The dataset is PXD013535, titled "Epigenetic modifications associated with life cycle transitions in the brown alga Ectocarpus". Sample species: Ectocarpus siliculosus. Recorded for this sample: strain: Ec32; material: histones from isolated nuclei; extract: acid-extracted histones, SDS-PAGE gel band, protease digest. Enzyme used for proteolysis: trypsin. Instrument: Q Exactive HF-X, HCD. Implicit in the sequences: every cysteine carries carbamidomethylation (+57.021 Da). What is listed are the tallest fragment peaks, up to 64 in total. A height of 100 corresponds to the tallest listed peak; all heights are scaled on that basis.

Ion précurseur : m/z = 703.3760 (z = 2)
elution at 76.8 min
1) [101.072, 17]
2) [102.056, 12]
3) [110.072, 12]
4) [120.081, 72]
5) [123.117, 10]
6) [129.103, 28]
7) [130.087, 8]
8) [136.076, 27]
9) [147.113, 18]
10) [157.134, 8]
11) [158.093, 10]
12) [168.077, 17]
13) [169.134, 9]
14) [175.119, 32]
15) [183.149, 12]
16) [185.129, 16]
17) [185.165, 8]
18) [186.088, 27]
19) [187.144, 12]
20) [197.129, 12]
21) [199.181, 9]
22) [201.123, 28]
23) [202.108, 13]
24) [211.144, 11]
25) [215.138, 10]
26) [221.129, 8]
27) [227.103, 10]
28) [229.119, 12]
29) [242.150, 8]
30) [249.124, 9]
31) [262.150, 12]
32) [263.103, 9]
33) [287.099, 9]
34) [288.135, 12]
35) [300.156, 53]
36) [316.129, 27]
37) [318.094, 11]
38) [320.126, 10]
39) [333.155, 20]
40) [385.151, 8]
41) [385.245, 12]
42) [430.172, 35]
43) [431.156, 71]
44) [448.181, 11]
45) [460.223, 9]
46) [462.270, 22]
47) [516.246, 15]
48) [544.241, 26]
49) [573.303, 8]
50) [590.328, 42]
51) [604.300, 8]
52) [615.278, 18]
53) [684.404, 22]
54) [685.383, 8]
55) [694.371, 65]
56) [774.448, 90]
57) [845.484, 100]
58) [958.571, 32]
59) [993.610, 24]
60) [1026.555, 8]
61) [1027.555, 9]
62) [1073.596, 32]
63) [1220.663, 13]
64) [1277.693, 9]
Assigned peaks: 175.119 = y1 +R, 262.150 = y2 +S, 462.270 = y4 +SL, 590.328 = y5 +Q, 774.448 = y7 +AI, 845.484 = y8 +A, 958.571 = y9 +L, 1073.596 = y10 +D, 1220.663 = y11 +F, 1277.693 = y12 +G, 186.088 = b2 +QG, 333.155 = b3 +F, 448.181 = b4 +D, 573.303 = y5-NH3, 168.077 = b2-H2O, 316.129 = b3-NH3, 430.172 = b4-H2O, 431.156 = b4-NH3, 544.241 = b5-NH3, 615.278 = b6-NH3, 101.072 = a1, 158.093 = a2, 694.371 = prec-H2O++, 157.134 = internal-LA-CO, 185.129 = internal-LA, 201.123 = internal-SL, 229.119 = internal-DL, 242.150 = internal-IQ, 263.103 = internal-FD, 300.156 = internal-DLA, 320.126 = internal-GFD, 120.081 = imm F
Likeliest peptide: QGFDLAAIQSLSR
Estimated confidence: 0.99
Modifications: none
Formula: C61H100N18O20
Calculated mass: 1404.7361 Da
Error: +0.9 ppm
Cleavages seen: 10 of 12
Source protein: Uncharacterized protein (Esi_0049_0027, D7G2W5)
Protein positions: 227-239
Neutral mass: 1404.737 Da
Residues whose order the peaks leave open: A7-I8, S10-L11